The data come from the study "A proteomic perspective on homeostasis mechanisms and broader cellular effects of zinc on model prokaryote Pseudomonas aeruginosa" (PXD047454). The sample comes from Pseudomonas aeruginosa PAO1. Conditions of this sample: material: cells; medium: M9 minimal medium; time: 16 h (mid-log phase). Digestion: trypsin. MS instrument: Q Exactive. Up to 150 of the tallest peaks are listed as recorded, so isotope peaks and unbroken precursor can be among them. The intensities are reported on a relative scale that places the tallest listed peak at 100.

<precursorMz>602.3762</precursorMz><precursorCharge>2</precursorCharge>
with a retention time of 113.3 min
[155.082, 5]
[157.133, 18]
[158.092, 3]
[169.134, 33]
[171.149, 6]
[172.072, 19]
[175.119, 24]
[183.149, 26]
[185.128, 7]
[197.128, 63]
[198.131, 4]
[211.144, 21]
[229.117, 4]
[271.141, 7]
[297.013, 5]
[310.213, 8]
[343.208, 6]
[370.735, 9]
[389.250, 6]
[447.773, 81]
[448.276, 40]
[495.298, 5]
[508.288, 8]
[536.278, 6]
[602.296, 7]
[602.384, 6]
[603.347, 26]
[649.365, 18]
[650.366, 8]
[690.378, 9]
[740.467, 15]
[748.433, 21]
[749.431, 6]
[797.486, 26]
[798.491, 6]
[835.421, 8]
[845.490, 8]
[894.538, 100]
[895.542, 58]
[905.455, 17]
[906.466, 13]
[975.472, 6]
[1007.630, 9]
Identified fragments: 740.47 = y7, 370.74 = y7++, 797.49 = y8 +G, 894.54 = y9 +P, 447.77 = y9++, 1007.63 = y10 +L, 197.13 = b2 +VP, 310.21 = b3 +L, 845.49 = b9, 389.25 = b4-H2O, 169.13 = a2, 155.08 = int. PG, 183.15 = int. PL-CO, 211.14 = int. PL, 536.28 = int. PGPGQV, 198.13 = b2 iso1, 448.28 = y9++ iso1, 798.49 = y8 iso1, 895.54 = y9 iso1
Ranked matches: {"VPLPGPGQVLVK": 0.90}
PTMs: none | Theoretical neutral mass: 1202.7387 Da | Mass error: -0.7 ppm | Matched intensity: 67% | Backbone bonds with an ion: 5 of 11 | Species: Pseudomonas aeruginosa | Neutral mass: 1202.738 Da